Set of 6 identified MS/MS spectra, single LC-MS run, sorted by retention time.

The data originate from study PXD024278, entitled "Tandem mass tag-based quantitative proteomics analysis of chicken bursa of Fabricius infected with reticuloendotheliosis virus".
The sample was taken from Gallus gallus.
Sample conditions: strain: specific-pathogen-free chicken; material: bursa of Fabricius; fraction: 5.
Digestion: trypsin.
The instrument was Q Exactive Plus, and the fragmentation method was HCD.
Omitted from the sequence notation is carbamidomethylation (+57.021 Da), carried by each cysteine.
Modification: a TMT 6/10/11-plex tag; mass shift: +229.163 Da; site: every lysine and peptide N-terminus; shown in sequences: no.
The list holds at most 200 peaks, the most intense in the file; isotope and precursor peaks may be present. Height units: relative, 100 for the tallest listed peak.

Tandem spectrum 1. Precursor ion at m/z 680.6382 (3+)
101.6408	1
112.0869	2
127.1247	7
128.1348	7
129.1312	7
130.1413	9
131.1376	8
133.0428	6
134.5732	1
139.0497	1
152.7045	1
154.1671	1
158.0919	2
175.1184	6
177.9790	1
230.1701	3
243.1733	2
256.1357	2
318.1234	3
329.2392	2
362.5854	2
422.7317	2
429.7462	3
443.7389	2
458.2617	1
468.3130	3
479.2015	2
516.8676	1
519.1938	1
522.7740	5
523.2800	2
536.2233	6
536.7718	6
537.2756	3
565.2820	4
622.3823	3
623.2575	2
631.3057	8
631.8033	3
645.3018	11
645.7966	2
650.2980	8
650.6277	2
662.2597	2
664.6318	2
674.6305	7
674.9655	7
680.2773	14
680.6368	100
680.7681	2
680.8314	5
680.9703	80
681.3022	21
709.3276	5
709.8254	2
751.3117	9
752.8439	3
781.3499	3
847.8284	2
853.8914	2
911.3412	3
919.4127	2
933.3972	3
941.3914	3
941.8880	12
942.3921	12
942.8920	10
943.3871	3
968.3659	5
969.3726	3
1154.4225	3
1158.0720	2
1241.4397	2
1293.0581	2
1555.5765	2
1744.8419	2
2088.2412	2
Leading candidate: VRPGCSGEGCAGSGGSCR
Chance of being right: 99%
Also possible: none in contention
Peak labels: 175.1184 = y(1), 479.2015 = y(4), 536.2233 = y(5), 623.2575 = y(6), 751.3117 = y(8), 911.3412 = y(9), 968.3659 = y(10), 1154.4225 = y(12), 1555.5765 = y(16), 329.2392 = b(1), 243.1733 = b(2)++, 443.7389 = b(6)++, 536.7718 = b(8)++, 565.2820 = b(9)++, 645.3018 = b(10)++, 709.3276 = b(12)++, 752.8439 = b(13)++, 781.3499 = b(14)++, 933.3972 = b(17)++, 158.0919 = y(1)-NH3, 318.1234 = y(2)-NH3, 519.1938 = y(5)-NH3, 662.2597 = y(7)-H2O, 847.8284 = y(17)-NH3++, 468.3130 = b(2)-NH3, 622.3823 = b(4)-NH3, 674.6305 = precursor-H2O+++, 680.6368 = precursor+++, 112.0869 = immonium R-NH3, 133.0428 = immonium C(cam), 230.1701 = intact tag, 127.1247 = reporter ion, 128.1348 = reporter ion, 129.1312 = reporter ion, 130.1413 = reporter ion, 131.1376 = reporter ion, 537.2756 = b(8)++ isotope, 674.9655 = precursor-H2O+++ isotope, 680.9703 = precursor+++ isotope, 681.3022 = precursor+++ 2nd isotope, 709.8254 = b(12)++ isotope, 969.3726 = y(10) isotope

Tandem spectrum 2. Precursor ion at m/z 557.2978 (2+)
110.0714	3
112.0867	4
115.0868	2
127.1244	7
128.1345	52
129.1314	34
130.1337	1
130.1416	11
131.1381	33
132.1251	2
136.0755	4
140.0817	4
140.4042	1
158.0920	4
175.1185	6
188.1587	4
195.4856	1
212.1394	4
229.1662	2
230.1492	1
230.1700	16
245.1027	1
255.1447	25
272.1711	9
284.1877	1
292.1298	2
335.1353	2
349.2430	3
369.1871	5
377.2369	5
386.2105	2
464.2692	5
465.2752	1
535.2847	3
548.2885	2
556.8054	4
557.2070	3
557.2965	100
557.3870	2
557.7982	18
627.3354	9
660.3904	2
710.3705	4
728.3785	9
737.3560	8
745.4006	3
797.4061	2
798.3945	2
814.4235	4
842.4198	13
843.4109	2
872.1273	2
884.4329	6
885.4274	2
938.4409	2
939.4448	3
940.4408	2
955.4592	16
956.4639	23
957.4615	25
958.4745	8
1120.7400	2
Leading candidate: FSYTNPR
Chance of being right: 99%
Also possible: none in contention
Peak labels: 175.1185 = y(1), 272.1711 = y(2), 386.2105 = y(3), 737.3560 = y(6), 377.2369 = b(1), 464.2692 = b(2), 627.3354 = b(3), 728.3785 = b(4), 842.4198 = b(5), 158.0920 = y(1)-NH3, 255.1447 = y(2)-NH3, 710.3705 = b(4)-H2O, 349.2430 = a(1), 814.4235 = a(5), 548.2885 = precursor-H2O++, 557.2965 = precursor++, 112.0867 = immonium R-NH3, 136.0755 = immonium Y, 230.1700 = intact tag, 127.1244 = reporter ion, 128.1345 = reporter ion, 129.1314 = reporter ion, 130.1337 = reporter ion, 130.1416 = reporter ion, 131.1381 = reporter ion, 465.2752 = b(2) isotope, 557.7982 = precursor++ isotope

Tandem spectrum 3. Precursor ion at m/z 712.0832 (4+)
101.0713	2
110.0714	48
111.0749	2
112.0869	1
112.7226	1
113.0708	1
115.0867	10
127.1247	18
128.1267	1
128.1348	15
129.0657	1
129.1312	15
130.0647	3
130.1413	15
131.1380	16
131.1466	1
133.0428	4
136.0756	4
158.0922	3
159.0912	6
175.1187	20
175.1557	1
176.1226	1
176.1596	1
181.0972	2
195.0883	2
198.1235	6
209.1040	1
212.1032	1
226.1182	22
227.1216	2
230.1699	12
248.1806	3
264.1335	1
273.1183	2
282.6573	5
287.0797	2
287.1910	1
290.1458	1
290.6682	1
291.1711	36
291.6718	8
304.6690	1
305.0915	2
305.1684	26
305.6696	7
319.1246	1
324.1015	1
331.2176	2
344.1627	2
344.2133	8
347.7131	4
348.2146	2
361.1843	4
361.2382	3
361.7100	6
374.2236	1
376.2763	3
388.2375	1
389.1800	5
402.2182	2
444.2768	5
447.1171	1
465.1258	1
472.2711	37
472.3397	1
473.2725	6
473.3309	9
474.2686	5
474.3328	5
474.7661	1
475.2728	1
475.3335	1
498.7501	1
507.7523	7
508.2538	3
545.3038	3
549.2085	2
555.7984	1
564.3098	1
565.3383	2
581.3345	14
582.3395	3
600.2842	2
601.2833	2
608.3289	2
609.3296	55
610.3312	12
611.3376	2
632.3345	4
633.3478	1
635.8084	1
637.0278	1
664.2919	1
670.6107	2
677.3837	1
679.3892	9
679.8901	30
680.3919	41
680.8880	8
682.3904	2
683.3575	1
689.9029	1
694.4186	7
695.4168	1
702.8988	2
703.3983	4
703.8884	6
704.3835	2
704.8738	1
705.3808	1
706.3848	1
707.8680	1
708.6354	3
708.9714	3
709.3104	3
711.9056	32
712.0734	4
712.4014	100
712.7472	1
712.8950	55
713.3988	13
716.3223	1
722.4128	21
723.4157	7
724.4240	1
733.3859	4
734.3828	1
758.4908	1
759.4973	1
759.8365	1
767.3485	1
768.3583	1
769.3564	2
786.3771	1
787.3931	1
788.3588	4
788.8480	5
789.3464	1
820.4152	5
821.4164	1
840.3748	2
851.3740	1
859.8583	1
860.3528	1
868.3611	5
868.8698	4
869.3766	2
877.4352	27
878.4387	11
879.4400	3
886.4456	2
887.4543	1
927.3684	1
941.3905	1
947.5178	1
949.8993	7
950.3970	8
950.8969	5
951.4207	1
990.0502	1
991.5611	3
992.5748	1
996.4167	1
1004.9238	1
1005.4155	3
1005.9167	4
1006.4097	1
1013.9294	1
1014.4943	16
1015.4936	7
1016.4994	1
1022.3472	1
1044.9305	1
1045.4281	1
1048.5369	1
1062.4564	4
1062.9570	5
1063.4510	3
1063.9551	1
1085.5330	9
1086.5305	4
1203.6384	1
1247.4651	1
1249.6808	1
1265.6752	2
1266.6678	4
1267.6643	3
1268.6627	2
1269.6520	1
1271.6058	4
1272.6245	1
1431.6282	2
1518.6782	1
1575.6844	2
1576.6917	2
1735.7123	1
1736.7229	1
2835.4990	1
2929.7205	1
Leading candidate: NQHIPQYCGSCWAHGSTSALADR
Chance of being right: 99%
Also possible: none in contention
Peak labels: 175.1187 = y(1), 290.1458 = y(2), 361.1843 = y(3), 181.0972 = y(3)++, 474.2686 = y(4), 545.3038 = y(5), 632.3345 = y(6), 733.3859 = y(7), 820.4152 = y(8), 877.4352 = y(9), 1014.4943 = y(10), 507.7523 = y(10)++, 1085.5330 = y(11), 1271.6058 = y(12), 1431.6282 = y(13), 716.3223 = y(13)++, 1518.6782 = y(14), 1575.6844 = y(15), 788.3588 = y(15)++, 1735.7123 = y(16), 868.3611 = y(16)++, 949.8993 = y(17)++, 1013.9294 = y(18)++, 1062.4564 = y(19)++, 708.6354 = y(19)+++, 344.2133 = b(1), 472.2711 = b(2), 609.3296 = b(3), 305.1684 = b(3)++, 722.4128 = b(4), 361.7100 = b(4)++, 947.5178 = b(6), 555.7984 = b(7)++, 635.8084 = b(8)++, 158.0922 = y(1)-NH3, 273.1183 = y(2)-NH3, 498.7501 = y(10)-H2O++, 859.8583 = y(16)-NH3++, 941.3905 = y(17)-NH3++, 1005.4155 = y(18)-NH3++, 1004.9238 = b(15)-NH3++, 444.2768 = a(2), 581.3345 = a(3), 694.4186 = a(4), 195.0883 = internal HG, 198.1235 = internal PQ-CO, 209.1040 = internal AH, 226.1182 = internal PQ, 287.0797 = internal CGS-H2O, 305.0915 = internal CGS, 324.1015 = internal YC, 389.1800 = internal PQY, 549.2085 = internal PQYC, 101.0713 = immonium Q, 110.0714 = immonium H, 112.0869 = immonium R-NH3, 133.0428 = immonium C(cam), 136.0756 = immonium Y, 159.0912 = immonium W, 230.1699 = intact tag, 127.1247 = reporter ion, 128.1267 = reporter ion, 128.1348 = reporter ion, 129.1312 = reporter ion, 130.1413 = reporter ion, 131.1380 = reporter ion, 131.1466 = reporter ion, 111.0749 = immonium H isotope, 176.1226 = y(1) isotope, 227.1216 = internal PQ isotope, 305.6696 = b(3)++ isotope, 473.2725 = b(2) isotope, 475.2728 = y(4) isotope, 508.2538 = y(10)++ isotope, 582.3395 = a(3) isotope, 610.3312 = b(3) isotope, 611.3376 = b(3) 2nd isotope, 695.4168 = a(4) isotope, 708.9714 = y(19)+++ isotope, 709.3104 = y(19)+++ 2nd isotope, 723.4157 = b(4) isotope, 724.4240 = b(4) 2nd isotope, 734.3828 = y(7) isotope, 821.4164 = y(8) isotope, 860.3528 = y(16)-NH3++ isotope, 868.8698 = y(16)++ isotope, 869.3766 = y(16)++ 2nd isotope, 878.4387 = y(9) isotope, 879.4400 = y(9) 2nd isotope, 950.3970 = y(17)++ isotope, 950.8969 = y(17)++ 2nd isotope, 1005.9167 = y(18)-NH3++ isotope, 1006.4097 = y(18)-NH3++ 2nd isotope, 1015.4936 = y(10) isotope, 1016.4994 = y(10) 2nd isotope, 1062.9570 = y(19)++ isotope, 1063.4510 = y(19)++ 2nd isotope, 1063.9551 = y(19)++ 3rd isotope, 1086.5305 = y(11) isotope, 1576.6917 = y(15) isotope, 1736.7229 = y(16) isotope

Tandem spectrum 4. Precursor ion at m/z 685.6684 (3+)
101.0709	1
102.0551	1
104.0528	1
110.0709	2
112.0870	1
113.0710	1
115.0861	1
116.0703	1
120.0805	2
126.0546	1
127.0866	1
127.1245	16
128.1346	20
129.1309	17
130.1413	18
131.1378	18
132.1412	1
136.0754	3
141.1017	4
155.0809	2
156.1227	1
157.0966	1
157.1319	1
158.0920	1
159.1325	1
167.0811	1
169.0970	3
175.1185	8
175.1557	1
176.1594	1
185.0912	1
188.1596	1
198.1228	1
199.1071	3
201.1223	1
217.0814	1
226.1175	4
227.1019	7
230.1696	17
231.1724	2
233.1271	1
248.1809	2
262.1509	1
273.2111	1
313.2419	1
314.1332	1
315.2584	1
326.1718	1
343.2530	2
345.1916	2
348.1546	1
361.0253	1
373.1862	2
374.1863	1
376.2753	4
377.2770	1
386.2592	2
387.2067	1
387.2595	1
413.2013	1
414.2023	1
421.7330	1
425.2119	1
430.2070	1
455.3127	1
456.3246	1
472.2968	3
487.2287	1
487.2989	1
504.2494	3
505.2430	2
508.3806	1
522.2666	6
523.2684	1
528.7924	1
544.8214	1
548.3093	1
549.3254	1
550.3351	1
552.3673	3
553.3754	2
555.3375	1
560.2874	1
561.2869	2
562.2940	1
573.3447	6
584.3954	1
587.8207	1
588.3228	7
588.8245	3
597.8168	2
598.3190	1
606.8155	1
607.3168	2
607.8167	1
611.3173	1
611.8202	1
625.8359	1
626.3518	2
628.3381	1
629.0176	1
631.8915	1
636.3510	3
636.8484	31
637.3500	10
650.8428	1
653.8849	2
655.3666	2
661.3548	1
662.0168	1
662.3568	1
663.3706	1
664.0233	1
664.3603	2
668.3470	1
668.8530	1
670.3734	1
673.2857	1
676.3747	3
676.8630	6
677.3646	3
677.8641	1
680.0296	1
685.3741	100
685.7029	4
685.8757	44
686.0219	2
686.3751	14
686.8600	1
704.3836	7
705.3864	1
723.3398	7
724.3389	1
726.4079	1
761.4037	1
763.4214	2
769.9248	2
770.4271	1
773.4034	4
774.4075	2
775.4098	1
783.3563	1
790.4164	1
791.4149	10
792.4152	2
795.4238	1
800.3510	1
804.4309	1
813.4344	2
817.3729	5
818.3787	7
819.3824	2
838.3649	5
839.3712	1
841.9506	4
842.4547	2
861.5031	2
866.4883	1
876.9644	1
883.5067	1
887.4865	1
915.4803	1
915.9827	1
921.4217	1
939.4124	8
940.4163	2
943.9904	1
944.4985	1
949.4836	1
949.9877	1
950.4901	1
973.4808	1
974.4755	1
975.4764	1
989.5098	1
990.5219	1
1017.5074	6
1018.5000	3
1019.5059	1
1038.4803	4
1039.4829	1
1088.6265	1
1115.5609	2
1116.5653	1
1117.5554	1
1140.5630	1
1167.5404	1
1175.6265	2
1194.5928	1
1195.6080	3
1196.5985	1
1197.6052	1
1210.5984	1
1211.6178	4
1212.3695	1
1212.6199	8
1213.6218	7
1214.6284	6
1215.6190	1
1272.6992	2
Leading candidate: IETMSPEVTDSNPYSR
Chance of being right: 99%
Also possible: none in contention
Peak labels: 175.1185 = y(1), 262.1509 = y(2), 425.2119 = y(3), 522.2666 = y(4), 723.3398 = y(6), 838.3649 = y(7), 939.4124 = y(8), 1038.4803 = y(9), 343.2530 = b(1), 472.2968 = b(2), 573.3447 = b(3), 704.3836 = b(4), 791.4149 = b(5), 1017.5074 = b(7), 158.0920 = y(1)-NH3, 504.2494 = y(4)-H2O, 505.2430 = y(4)-NH3, 783.3563 = y(14)-H2O++, 555.3375 = b(3)-H2O, 773.4034 = b(5)-H2O, 315.2584 = a(1), 763.4214 = a(5), 989.5098 = a(7), 314.1332 = internal SPE, 326.1718 = internal PEV, 348.1546 = internal PYS, 413.2013 = internal SPEV, 102.0551 = immonium E, 104.0528 = immonium M, 112.0870 = immonium R-NH3, 136.0754 = immonium Y, 230.1696 = intact tag, 127.1245 = reporter ion, 128.1346 = reporter ion, 129.1309 = reporter ion, 130.1413 = reporter ion, 131.1378 = reporter ion, 132.1412 = reporter ion isotope, 231.1724 = intact tag isotope, 523.2684 = y(4) isotope, 705.3864 = b(4) isotope, 724.3389 = y(6) isotope, 774.4075 = b(5)-H2O isotope, 775.4098 = b(5)-H2O 2nd isotope, 792.4152 = b(5) isotope, 839.3712 = y(7) isotope, 940.4163 = y(8) isotope, 990.5219 = a(7) isotope, 1039.4829 = y(9) isotope

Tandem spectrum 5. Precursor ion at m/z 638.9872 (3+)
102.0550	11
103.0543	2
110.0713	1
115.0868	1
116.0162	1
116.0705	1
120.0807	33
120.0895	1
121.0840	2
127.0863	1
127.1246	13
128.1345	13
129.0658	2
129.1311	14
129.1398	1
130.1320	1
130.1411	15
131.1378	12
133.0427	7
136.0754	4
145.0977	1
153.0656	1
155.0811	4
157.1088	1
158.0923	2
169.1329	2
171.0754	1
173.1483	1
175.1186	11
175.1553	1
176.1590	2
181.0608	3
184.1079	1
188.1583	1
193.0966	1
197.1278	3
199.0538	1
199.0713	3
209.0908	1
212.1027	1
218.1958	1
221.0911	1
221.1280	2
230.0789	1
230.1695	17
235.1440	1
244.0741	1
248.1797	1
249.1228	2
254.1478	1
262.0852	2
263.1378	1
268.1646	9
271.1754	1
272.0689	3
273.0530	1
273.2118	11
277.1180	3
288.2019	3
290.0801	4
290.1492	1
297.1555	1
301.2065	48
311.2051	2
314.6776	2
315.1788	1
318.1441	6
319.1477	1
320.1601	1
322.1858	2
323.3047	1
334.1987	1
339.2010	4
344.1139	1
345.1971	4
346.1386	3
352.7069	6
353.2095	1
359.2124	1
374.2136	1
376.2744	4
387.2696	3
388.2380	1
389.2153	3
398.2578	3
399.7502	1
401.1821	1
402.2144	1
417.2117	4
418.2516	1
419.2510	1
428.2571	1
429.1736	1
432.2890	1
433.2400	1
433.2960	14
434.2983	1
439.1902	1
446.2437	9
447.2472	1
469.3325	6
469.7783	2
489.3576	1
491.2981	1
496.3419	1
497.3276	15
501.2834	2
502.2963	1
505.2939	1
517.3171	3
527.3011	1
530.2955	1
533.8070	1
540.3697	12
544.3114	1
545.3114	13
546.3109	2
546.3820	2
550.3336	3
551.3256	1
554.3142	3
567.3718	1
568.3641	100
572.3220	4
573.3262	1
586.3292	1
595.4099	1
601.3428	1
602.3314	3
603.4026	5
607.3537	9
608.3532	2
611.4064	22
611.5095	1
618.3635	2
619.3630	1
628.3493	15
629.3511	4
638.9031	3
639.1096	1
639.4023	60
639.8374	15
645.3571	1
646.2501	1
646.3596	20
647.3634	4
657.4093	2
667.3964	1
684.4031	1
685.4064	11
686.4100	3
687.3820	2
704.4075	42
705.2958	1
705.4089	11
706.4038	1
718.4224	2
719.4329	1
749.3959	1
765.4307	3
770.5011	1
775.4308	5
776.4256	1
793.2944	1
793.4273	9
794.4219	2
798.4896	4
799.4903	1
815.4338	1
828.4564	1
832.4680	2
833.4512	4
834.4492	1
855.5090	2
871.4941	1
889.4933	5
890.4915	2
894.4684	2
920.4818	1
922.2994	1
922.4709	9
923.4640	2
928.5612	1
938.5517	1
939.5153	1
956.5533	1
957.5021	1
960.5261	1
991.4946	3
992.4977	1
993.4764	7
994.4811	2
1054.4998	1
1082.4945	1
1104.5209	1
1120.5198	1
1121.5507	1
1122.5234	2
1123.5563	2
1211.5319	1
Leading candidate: DTVTFECEPGYVIR
Chance of being right: 99%
Also possible: none in contention
Peak labels: 175.1186 = y(1), 288.2019 = y(2), 387.2696 = y(3), 550.3336 = y(4), 607.3537 = y(5), 704.4075 = y(6), 352.7069 = y(6)++, 833.4512 = y(7), 993.4764 = y(8), 1122.5234 = y(9), 345.1971 = b(1), 446.2437 = b(2), 545.3114 = b(3), 646.3596 = b(4), 793.4273 = b(5), 922.4709 = b(6), 1082.4945 = b(7), 1211.5319 = b(8), 157.1088 = y(1)-H2O, 158.0923 = y(1)-NH3, 271.1754 = y(2)-NH3, 687.3820 = y(6)-NH3, 815.4338 = y(7)-H2O, 1104.5209 = y(9)-H2O, 527.3011 = b(3)-H2O, 628.3493 = b(4)-H2O, 418.2516 = a(2), 517.3171 = a(3), 618.3635 = a(4), 765.4307 = a(5), 894.4684 = a(6), 1054.4998 = a(7), 318.1441 = internal PGY, 320.1601 = internal GYV, 417.2117 = internal PGYV, 433.2400 = internal GYVI, 530.2955 = internal PGYVI, 102.0550 = immonium E, 120.0807 = immonium F, 133.0427 = immonium C(cam), 136.0754 = immonium Y, 230.1695 = intact tag, 127.1246 = reporter ion, 128.1345 = reporter ion, 129.1311 = reporter ion, 129.1398 = reporter ion, 130.1320 = reporter ion, 130.1411 = reporter ion, 131.1378 = reporter ion, 121.0840 = immonium F isotope, 319.1477 = internal PGY isotope, 353.2095 = y(6)++ isotope, 447.2472 = b(2) isotope, 546.3109 = b(3) isotope, 608.3532 = y(5) isotope, 619.3630 = a(4) isotope, 629.3511 = b(4)-H2O isotope, 647.3634 = b(4) isotope, 705.4089 = y(6) isotope, 834.4492 = y(7) isotope, 994.4811 = y(8) isotope

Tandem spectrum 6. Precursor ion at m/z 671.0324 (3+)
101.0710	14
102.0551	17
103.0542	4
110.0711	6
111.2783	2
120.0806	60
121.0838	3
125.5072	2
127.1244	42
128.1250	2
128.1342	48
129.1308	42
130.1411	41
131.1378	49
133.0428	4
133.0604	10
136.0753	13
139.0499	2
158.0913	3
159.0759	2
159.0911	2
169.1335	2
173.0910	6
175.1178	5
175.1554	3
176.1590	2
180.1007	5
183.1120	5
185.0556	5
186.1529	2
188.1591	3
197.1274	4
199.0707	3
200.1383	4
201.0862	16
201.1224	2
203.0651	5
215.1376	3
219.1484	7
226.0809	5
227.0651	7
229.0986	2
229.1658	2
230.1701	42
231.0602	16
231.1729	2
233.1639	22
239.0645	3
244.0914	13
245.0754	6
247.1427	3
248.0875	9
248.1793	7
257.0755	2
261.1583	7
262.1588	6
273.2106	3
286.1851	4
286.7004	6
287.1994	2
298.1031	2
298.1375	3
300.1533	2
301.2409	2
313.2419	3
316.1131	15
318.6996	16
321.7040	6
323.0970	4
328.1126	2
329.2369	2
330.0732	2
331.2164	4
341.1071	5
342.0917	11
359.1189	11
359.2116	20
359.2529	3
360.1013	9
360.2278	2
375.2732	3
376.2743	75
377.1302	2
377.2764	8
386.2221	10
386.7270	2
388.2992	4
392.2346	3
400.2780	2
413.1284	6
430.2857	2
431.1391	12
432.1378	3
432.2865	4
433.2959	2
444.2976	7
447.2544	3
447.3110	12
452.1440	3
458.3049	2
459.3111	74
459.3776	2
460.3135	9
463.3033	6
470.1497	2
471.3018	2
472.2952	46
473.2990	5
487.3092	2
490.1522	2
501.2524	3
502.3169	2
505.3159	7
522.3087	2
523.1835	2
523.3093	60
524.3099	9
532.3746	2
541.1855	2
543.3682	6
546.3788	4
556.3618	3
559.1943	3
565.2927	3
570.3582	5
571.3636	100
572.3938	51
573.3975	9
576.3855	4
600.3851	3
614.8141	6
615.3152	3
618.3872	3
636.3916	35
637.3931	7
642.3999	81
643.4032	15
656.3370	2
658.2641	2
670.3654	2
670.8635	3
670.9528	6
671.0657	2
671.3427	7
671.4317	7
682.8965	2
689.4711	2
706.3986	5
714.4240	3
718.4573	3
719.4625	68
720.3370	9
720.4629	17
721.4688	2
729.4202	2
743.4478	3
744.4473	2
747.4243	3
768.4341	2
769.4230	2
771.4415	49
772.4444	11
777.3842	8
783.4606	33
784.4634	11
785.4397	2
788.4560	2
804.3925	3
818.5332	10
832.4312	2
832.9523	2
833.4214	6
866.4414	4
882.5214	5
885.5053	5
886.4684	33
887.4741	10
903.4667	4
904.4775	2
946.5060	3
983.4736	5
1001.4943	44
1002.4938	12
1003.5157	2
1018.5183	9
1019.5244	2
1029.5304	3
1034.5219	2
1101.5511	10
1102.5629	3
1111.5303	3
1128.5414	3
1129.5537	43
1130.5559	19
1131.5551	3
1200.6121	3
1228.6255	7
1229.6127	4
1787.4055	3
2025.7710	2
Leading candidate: EIVAEDDQVFLM[Oxidation]K
Chance of being right: 99%
Also possible: none in contention
Peak labels: 376.2743 = y(1), 523.3093 = y(2), 636.3916 = y(3), 318.6996 = y(3)++, 783.4606 = y(4), 392.2346 = y(4)++, 882.5214 = y(5), 359.2116 = b(1), 472.2952 = b(2), 571.3636 = b(3), 642.3999 = b(4), 771.4415 = b(5), 886.4684 = b(6), 1001.4943 = b(7), 1129.5537 = b(8), 1228.6255 = b(9), 459.3111 = y(2)-CH4SO, 572.3938 = y(3)-CH4SO, 286.7004 = y(3)-CH4SO++, 719.4625 = y(4)-CH4SO, 818.5332 = y(5)-CH4SO, 331.2164 = a(1), 444.2976 = a(2), 543.3682 = a(3), 743.4478 = a(5), 1101.5511 = a(8), 173.0910 = internal AE-CO, 201.0862 = internal AE, 203.0651 = internal DD-CO, 219.1484 = internal VF-CO, 227.0651 = internal ED-H2O, 231.0602 = internal DD, 233.1639 = internal FL-CO, 244.0914 = internal DQ, 245.0754 = internal ED, 247.1427 = internal VF, 261.1583 = internal FL, 298.1031 = internal AED-H2O, 300.1533 = internal VAE, 316.1131 = internal AED, 342.0917 = internal EDD-H2O, 359.1189 = internal DDQ, 360.1013 = internal EDD, 360.2278 = internal VFL, 431.1391 = internal AEDD, 101.0710 = immonium Q, 102.0551 = immonium E, 120.0806 = immonium F, 230.1701 = intact tag, 127.1244 = reporter ion, 128.1250 = reporter ion, 128.1342 = reporter ion, 129.1308 = reporter ion, 130.1411 = reporter ion, 131.1378 = reporter ion, 121.0838 = immonium F isotope, 231.1729 = intact tag isotope, 287.1994 = y(3)-CH4SO++ isotope, 377.2764 = y(1) isotope, 460.3135 = y(2)-CH4SO isotope, 473.2990 = b(2) isotope, 524.3099 = y(2) isotope, 573.3975 = y(3)-CH4SO isotope, 637.3931 = y(3) isotope, 643.4032 = b(4) isotope, 720.4629 = y(4)-CH4SO isotope, 721.4688 = y(4)-CH4SO 2nd isotope, 744.4473 = a(5) isotope, 772.4444 = b(5) isotope, 784.4634 = y(4) isotope, 887.4741 = b(6) isotope, 1002.4938 = b(7) isotope, 1102.5629 = a(8) isotope, 1130.5559 = b(8) isotope, 1131.5551 = b(8) 2nd isotope